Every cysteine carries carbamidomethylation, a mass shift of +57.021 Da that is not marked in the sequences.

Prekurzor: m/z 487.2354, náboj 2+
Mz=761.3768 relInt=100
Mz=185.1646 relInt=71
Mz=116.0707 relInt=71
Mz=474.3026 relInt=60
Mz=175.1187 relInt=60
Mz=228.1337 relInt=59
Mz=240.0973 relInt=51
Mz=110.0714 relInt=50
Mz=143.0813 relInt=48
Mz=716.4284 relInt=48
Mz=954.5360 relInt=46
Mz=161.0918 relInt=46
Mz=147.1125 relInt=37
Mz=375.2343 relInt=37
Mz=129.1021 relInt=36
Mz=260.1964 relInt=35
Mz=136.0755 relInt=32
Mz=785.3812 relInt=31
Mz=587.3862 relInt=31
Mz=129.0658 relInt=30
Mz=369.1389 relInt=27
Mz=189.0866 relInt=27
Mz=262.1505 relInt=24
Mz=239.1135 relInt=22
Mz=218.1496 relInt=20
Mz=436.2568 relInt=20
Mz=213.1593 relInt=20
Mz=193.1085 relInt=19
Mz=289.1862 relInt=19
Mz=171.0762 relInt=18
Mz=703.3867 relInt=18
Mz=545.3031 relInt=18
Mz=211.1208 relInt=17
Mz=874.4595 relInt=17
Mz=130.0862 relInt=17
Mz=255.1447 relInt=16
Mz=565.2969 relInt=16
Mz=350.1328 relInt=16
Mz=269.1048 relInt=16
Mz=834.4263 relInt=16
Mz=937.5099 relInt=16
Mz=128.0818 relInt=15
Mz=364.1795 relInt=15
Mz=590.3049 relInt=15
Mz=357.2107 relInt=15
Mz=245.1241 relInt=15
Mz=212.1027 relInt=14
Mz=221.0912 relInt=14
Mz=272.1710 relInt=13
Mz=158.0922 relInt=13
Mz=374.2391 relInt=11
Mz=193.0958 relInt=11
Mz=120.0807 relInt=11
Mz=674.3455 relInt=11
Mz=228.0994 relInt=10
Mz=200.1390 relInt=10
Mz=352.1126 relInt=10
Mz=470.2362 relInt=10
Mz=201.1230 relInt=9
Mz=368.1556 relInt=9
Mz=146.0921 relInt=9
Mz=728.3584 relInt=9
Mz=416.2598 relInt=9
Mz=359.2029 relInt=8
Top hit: STGYEFAAK 0.99
Modifications: none; Elemental formula: C44H64N10O15; Error: +1.0 ppm; Cleavages seen: 7 of 8; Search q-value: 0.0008; Organism: Spodoptera frugiperda; Observed mass: 972.456 Da
What each peak is: 120.0807 is immonium F, 129.1021 is y1-H2O, 130.0862 is y1-NH3, 136.0755 is immonium Y, 147.1125 is y1, 161.0918 is a2, 171.0762 is b2-H2O, 189.0866 is b2, 200.1390 is y2-H2O, 201.1230 is y2-NH3, 218.1496 is y2, 228.0994 is b3-H2O, 289.1862 is y3, 436.2568 is y4, 565.2969 is y5, 728.3584 is y6, 785.3812 is y7

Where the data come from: Organisms in this study: Spodoptera frugiperda and Trichoplusia ni. The sample was digested using trypsin. Note that fragments of known charge are reported as if singly charged.